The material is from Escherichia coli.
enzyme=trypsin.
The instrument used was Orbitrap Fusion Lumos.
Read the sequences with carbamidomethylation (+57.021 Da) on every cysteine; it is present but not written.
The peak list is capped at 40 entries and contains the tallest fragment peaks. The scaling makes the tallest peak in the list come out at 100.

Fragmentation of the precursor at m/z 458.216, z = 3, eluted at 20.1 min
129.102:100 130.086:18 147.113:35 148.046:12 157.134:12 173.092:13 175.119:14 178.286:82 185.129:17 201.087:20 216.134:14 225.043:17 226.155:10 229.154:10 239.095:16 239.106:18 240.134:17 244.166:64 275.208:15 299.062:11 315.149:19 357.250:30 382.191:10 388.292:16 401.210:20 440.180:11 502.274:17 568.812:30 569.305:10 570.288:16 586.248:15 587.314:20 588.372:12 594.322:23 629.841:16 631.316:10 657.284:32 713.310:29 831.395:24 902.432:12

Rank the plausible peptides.
#1 MLHGM(+15.99)AEQGSAPK	confident

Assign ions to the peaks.
  129.102 y(1)-H2O
  130.086 y(1)-NH3
  147.113 y(1)
  226.155 y(2)-H2O
  244.166 y(2)
  382.191 b(3)
  569.305 y(6)-H2O
  570.288 y(6)-NH3
  586.248 b(5)
  587.314 y(6)
  657.284 b(6)

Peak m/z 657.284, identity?
m/z 657.284 is b(6): the first 6 residues (MLHGMA), charge 1+.

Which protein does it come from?
Proline-specific permease ProY (proY, P0AAE4), residues 308 to 320.

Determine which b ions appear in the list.
b3, b5 and b6.